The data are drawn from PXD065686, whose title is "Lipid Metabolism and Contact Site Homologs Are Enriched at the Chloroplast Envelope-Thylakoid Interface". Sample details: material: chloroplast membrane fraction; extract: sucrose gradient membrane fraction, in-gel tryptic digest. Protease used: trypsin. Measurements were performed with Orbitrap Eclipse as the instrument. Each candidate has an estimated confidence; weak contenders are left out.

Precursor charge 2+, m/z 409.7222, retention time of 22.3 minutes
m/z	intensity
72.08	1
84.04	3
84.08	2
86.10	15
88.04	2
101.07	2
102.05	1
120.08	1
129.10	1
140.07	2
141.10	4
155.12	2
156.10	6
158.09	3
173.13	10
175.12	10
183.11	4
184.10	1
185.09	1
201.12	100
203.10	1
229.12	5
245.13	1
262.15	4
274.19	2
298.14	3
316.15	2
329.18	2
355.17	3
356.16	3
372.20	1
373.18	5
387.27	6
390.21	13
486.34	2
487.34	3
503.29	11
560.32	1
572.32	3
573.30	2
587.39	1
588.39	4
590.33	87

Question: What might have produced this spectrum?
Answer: DISIQSR
Estimated confidence: 0.99
Not ruled out: n/a

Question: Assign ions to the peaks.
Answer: 175.12: y1, 262.15: y2, 390.21: y3, 503.29: y4, 590.33: y5, 229.12: b2, 316.15: b3, 158.09: y1-NH3, 245.13: y2-NH3, 372.20: y3-H2O, 373.18: y3-NH3, 572.32: y5-H2O, 573.30: y5-NH3, 298.14: b3-H2O, 88.04: a1, 201.12: a2, 329.18: int(SIQ), 84.04: Q-NH3 immonium, 86.10: L/I immonium, 101.07: Q immonium

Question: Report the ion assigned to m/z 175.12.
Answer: m/z 175.12: y1, the last residue (R), charge 1+.

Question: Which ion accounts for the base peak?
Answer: The peak at m/z 201.12 is assigned to a2, which represents the first 2 residues (DI), charge 1+, minus CO.

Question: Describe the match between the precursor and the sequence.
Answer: The computed m/z is 409.7220; the error is therefore +0.6 ppm.

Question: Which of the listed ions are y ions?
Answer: y1, y2, y3, y4 and y5.